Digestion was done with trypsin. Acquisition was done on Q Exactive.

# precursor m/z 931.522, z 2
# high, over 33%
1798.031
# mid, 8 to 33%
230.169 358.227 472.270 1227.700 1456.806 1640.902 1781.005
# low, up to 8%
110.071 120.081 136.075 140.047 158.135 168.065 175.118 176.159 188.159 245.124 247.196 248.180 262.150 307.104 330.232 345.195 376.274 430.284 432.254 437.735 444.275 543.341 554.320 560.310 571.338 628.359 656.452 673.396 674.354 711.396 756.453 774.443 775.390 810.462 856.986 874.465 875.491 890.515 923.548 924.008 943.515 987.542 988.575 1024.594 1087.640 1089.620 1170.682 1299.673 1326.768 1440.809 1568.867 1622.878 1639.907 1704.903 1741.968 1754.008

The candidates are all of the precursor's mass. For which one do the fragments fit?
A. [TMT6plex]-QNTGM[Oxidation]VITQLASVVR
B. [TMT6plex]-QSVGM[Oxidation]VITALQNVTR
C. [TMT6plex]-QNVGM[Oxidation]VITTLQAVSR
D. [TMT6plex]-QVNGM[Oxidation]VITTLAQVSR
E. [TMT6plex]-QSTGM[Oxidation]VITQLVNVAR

C, i.e. [TMT6plex]-QNVGM[Oxidation]VITTLQAVSR. Number of matched b and y ions: 4 for A, 2 for B, 16 for C, 14 for D and 2 for E.

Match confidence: 99%
Fragment assignments: {"cleaved tag": 230.169, "y12-CH4SO": 1227.700, "b1": 358.227, "b2": 472.270, "y14-CH4SO": 1440.809, "a3": 543.341, "b3": 571.338, "y1": 175.118, "a1": 330.232, "b6-CH4SO": 810.462, "y9": 988.575, "y13-CH4SO": 1326.768, "b5-CH4SO": 711.396, "y10": 1087.640, "y7": 774.443, "y8": 875.491, "b4": 628.359, "a2": 444.275, "b7-CH4SO": 923.548, "y11-CH4SO": 1170.682, "y2": 262.150, "b8-CH4SO": 1024.594, "b6": 874.465, "y6": 673.396, "b5": 775.390, "y5": 560.310, "y2-NH3": 245.124, "b7": 987.542, "y4": 432.254}